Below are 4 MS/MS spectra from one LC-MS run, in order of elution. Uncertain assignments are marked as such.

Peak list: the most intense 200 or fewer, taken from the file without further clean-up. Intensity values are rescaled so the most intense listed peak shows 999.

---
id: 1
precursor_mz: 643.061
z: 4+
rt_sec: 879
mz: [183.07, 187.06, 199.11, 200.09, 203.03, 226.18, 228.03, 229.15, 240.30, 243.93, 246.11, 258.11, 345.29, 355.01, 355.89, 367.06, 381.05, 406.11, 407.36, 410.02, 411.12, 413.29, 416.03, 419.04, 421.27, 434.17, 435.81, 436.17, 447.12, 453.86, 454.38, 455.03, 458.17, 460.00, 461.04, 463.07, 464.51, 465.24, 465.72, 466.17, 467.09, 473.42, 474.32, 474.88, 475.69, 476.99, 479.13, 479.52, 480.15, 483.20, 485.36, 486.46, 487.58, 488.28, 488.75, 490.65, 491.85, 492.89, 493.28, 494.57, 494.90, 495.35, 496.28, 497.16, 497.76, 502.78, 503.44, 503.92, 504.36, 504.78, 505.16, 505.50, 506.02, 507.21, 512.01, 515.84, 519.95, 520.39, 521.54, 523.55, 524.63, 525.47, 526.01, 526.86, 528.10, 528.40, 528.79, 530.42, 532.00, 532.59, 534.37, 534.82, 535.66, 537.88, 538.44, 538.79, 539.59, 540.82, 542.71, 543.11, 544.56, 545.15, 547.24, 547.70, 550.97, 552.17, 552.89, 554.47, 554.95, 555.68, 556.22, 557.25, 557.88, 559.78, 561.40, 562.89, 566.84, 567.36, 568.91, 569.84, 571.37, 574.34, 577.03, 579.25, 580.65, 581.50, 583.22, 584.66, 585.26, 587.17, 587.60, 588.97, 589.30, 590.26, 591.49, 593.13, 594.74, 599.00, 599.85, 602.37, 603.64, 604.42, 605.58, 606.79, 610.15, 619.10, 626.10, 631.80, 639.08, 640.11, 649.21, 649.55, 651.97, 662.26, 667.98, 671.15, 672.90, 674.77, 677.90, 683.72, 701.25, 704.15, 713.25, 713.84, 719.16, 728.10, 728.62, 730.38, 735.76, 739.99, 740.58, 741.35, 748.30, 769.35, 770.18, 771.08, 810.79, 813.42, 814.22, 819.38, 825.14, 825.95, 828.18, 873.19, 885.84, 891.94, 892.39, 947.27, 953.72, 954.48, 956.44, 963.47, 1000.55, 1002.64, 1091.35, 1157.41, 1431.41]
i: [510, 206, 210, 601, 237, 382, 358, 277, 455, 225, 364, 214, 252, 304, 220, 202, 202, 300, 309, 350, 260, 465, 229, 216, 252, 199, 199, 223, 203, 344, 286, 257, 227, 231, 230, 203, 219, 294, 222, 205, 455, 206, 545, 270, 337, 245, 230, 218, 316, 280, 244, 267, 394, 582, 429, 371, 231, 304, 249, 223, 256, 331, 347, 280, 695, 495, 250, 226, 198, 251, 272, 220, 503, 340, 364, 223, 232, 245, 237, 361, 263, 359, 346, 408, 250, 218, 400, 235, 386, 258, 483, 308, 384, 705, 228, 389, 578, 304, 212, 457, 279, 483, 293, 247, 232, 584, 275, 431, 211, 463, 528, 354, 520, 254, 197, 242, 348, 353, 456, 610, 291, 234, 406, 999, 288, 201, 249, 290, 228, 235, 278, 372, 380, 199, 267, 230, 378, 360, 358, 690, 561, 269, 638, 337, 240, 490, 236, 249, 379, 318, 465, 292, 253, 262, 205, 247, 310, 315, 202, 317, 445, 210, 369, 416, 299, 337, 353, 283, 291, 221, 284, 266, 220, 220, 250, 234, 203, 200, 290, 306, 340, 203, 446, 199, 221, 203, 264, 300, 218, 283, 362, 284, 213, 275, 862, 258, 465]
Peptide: unknown

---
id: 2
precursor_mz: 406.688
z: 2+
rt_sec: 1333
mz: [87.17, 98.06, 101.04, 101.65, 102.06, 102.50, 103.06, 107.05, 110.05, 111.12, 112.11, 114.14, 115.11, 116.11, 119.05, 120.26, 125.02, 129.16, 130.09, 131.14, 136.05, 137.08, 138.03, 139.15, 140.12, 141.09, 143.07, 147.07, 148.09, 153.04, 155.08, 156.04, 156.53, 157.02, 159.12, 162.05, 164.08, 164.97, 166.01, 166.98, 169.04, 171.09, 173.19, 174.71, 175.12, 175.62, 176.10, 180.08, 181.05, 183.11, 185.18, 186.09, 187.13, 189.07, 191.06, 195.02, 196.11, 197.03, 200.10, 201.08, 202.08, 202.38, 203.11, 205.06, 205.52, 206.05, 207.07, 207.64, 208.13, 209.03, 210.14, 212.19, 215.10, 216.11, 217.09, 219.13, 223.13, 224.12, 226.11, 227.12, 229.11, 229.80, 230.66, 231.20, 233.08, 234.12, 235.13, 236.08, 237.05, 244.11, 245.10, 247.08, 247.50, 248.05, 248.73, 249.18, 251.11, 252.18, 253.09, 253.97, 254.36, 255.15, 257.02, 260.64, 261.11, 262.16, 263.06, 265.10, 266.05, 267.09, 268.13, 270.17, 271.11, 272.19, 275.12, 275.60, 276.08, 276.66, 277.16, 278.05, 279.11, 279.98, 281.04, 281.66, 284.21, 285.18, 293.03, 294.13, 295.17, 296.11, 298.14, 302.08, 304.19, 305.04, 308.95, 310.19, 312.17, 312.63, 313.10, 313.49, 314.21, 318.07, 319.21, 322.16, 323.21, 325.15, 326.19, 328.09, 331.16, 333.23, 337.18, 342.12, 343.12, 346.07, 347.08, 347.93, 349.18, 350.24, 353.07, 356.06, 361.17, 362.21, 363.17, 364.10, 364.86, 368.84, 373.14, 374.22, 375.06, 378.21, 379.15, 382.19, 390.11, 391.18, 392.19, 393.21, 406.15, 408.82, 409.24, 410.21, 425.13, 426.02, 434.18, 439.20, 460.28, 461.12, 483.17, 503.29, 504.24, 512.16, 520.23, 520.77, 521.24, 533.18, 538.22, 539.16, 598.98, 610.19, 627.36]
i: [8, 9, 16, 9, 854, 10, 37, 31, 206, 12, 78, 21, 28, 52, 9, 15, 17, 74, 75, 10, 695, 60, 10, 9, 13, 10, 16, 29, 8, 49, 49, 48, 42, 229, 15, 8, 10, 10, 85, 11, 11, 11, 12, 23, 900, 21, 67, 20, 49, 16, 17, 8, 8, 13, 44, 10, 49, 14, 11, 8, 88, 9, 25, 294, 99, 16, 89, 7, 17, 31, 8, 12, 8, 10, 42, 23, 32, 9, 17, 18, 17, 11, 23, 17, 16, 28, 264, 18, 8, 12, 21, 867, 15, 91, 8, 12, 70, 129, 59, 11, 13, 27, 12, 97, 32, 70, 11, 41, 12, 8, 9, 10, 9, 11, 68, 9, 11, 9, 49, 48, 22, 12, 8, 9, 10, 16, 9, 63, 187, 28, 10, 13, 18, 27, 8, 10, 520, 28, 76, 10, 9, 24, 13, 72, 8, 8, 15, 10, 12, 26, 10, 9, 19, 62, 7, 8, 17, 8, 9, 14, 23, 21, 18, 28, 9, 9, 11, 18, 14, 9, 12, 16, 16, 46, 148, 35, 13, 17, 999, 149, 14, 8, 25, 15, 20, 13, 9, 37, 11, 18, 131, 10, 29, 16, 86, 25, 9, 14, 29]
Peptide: no reliable match

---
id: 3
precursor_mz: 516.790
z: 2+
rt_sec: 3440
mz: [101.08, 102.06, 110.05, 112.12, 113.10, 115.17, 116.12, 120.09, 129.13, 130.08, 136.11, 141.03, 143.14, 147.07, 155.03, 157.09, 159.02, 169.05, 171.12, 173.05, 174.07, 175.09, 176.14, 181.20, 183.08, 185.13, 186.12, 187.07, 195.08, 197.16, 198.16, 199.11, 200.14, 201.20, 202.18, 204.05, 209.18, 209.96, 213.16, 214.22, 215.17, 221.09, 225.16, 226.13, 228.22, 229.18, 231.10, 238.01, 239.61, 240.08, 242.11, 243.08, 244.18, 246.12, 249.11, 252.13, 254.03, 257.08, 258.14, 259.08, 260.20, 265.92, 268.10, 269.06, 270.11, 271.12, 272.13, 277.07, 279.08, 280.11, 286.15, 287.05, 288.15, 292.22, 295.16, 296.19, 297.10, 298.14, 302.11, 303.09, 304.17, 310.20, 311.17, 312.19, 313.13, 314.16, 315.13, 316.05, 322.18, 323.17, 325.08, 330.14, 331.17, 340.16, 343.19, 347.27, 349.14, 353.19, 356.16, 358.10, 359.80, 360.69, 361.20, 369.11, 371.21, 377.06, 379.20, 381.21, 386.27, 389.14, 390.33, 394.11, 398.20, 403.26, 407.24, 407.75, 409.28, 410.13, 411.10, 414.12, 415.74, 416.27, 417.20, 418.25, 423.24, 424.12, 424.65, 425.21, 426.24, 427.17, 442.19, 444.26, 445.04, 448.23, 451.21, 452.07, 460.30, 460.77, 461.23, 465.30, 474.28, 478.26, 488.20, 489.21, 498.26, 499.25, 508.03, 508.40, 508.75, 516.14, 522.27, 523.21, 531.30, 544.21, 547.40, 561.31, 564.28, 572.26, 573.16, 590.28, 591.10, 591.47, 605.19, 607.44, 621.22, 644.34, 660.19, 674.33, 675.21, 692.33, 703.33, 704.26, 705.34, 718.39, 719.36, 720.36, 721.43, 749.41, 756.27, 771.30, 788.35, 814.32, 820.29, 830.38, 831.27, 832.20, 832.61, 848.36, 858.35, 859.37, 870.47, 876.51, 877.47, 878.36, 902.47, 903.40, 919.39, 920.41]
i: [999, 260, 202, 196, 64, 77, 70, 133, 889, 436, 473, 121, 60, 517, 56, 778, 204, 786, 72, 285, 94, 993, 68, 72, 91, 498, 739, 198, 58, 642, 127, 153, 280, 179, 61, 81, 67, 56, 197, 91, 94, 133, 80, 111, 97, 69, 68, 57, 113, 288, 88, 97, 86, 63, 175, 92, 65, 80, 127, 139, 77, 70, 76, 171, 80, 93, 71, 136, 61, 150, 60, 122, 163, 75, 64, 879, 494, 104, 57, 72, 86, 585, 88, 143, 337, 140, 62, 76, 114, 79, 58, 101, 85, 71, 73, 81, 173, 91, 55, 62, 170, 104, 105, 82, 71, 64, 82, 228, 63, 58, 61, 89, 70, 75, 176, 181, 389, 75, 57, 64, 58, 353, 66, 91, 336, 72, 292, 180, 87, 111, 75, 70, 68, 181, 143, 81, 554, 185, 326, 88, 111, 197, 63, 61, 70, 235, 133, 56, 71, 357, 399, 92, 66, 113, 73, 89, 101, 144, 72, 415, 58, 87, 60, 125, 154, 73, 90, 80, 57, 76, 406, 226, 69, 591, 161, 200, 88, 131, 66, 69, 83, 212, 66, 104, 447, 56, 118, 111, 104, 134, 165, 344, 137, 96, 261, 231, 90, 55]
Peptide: EGQPVVLYK
Confidence: probable
Calculated monoisotopic mass: 1031.5651 Da | Cleavages seen: 6 of 8 | Residues the ladder does not order: E1-Q3
Peaks accounted for: y1-H2O (129.13) | b2-H2O (169.05) | y6 (718.39) | y2 (310.20) | y1 (147.07) | Imm-Y (136.11) | y4 (522.27) | y3 (423.24) | a2 (159.02) | y6 isotope (719.36) | y5 (621.22) | parent-H2O++ (508.03) | a3 (287.05) | y4 isotope (523.21) | b4-H2O (394.11) | y3 isotope (424.12)

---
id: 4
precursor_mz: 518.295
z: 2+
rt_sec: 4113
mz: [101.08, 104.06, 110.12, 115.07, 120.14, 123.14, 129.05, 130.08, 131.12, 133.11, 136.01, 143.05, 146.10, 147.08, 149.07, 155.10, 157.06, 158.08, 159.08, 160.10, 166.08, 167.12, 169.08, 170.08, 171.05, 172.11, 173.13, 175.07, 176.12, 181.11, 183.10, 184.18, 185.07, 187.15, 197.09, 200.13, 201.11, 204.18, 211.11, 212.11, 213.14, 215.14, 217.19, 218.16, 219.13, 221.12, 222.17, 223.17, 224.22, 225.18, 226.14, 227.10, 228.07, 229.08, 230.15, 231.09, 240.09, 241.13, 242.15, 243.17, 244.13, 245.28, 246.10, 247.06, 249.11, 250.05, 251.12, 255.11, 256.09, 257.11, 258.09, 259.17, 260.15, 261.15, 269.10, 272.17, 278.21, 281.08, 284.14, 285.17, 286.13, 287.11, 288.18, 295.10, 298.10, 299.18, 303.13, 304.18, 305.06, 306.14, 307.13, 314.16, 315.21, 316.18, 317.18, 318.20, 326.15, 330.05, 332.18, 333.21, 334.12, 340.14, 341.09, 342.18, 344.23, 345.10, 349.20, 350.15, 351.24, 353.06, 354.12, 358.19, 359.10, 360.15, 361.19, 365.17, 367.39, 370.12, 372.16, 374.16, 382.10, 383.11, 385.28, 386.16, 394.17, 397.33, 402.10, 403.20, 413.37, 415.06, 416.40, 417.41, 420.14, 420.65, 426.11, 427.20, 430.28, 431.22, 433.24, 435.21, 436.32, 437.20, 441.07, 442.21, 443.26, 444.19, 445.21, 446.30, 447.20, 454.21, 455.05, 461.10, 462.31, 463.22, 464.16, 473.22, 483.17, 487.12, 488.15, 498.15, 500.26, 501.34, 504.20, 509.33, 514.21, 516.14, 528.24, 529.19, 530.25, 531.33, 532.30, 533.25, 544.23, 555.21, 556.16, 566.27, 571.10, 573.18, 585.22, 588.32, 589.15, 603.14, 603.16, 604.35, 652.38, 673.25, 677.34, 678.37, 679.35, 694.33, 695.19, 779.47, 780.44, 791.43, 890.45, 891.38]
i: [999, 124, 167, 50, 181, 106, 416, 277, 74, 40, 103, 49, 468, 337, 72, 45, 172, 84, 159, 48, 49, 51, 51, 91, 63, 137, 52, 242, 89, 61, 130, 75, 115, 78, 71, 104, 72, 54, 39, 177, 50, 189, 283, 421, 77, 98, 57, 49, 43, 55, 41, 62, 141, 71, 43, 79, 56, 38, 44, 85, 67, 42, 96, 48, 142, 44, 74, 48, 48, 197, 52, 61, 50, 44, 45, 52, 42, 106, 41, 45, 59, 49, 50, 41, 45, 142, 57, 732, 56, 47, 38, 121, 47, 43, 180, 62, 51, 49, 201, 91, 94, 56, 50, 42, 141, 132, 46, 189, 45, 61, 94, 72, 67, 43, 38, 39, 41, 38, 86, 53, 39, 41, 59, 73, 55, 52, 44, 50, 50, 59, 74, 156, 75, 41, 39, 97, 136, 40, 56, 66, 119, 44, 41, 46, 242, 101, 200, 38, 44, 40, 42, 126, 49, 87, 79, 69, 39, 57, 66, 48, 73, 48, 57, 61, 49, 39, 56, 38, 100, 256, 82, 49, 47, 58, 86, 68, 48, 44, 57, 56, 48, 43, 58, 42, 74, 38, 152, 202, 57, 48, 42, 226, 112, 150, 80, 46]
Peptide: unknown

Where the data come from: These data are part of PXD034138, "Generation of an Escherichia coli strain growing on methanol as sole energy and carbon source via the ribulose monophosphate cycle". Taxonomy: Escherichia coli. Experimental condition: material: cells. Protein cleavage by trypsin. Instrument: Orbitrap Fusion Lumos. MS2 resolution: low (0.5 m/z tolerance).